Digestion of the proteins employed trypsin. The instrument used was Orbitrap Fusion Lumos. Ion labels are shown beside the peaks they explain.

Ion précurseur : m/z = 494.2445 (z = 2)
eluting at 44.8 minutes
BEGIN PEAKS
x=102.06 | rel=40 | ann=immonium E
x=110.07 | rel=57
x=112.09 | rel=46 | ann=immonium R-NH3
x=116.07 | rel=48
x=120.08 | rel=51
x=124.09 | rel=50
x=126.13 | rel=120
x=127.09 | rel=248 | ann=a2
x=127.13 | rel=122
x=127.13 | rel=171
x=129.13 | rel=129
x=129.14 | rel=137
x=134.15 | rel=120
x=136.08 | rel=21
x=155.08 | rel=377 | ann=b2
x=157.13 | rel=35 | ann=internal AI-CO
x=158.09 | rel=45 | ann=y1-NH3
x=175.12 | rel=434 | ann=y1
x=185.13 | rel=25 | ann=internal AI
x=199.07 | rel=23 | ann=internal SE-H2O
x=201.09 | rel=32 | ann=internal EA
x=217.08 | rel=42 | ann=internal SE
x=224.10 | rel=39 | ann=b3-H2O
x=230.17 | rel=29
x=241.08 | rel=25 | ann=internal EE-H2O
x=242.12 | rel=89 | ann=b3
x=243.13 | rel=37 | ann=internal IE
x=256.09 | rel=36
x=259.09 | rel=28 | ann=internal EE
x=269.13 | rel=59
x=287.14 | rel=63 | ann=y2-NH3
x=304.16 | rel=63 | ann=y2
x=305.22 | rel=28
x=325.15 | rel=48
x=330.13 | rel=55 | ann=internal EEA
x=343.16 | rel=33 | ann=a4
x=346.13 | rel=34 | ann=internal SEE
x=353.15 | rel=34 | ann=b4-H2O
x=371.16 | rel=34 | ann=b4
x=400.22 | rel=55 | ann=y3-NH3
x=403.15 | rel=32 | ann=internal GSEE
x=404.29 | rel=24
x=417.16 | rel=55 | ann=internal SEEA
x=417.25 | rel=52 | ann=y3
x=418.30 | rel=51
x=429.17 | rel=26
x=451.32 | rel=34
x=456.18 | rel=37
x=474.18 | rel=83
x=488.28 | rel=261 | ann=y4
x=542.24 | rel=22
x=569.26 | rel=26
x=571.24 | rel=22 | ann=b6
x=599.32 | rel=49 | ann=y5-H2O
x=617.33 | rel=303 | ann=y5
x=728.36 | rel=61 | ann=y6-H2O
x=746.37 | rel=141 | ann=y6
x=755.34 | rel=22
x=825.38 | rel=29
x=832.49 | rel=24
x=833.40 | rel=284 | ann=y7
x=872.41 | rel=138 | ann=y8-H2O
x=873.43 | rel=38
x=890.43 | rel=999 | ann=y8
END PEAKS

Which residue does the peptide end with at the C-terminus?
Arginine (R).

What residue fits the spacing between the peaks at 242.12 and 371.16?
The gap equals 129.04 and corresponds to glutamate (E), which has a residue mass of 129.04.

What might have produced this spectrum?
PGSEEAIER
Chance of being right: 0.99

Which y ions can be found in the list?
y1, y2, y3, y4, y5, y6, y7 and y8.

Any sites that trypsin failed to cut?
None were missed.

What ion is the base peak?
The peak at m/z 890.43 belongs to y8, i.e. the last 8 residues (GSEEAIER), charge 1+.